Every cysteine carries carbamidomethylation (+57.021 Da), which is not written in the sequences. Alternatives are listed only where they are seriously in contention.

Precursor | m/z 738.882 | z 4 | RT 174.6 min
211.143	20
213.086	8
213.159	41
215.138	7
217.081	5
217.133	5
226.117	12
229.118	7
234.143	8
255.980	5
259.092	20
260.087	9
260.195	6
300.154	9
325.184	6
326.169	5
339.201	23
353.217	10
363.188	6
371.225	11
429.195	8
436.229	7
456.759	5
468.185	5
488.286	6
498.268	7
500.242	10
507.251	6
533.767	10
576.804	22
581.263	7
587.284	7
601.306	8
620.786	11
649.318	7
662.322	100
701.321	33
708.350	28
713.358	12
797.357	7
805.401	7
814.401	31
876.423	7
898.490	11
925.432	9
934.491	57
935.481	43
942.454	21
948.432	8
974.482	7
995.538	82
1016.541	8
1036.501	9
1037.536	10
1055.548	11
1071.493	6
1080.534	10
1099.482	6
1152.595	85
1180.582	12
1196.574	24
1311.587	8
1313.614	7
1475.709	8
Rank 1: LVMGGPQQLYHLDAYIPLQINSHESK picked at isotope +1
Posterior probability: 0.90
Modified residues: none; Theoretical neutral mass: 2950.5011 Da; Source protein: PIH1 domain-containing protein 1 (PIH1D1, Q9NWS0); Residues: 244-269; Species: Homo sapiens; Precursor neutral mass: 2951.499 Da (M+1 peak)
Peak identities:
234.143 y2
363.188 y3
500.242 y4
587.284 y5
701.321 y6
814.401 y7
942.454 y8
1055.548 y9
1152.595 y10
576.804 y10²⁺
213.159 b2
925.432 y8-NH3
1037.536 y9-H2O
300.154 int. LDA
339.201 int. PLQ
468.185 int. NSHE

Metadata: The sample material stems from Homo sapiens. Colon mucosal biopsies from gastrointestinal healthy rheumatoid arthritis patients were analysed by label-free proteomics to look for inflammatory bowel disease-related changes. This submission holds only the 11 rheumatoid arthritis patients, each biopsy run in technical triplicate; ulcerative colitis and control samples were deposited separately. Recorded for this sample: material: colon mucosa biopsy; clinical group: rheumatoid arthritis, gastrointestinal healthy; method: label-free LC-MS/MS, Q Exactive Plus, positive DDA. The protein sample was treated with trypsin for digestion. The method of fragmentation was HCD.